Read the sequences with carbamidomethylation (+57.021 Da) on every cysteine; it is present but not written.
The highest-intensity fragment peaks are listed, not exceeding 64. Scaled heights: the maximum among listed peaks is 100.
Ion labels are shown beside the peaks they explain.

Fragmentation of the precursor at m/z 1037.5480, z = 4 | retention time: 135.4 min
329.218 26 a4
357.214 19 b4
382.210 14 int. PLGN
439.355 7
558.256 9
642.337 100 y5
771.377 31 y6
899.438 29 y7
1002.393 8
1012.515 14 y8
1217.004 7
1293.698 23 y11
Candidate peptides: {"SVAVPLGNPETVKQMYEVQILKDADGAPALLQEPPSWR": 0.60}
Measured neutral mass: 4146.163 Da

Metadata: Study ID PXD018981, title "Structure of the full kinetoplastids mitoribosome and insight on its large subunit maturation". Organisms in this study: Leishmania tarentolae and Trypanosoma cruzi cruzi. The digest was prepared with trypsin. Tandem mass spectra were obtained on Q Exactive.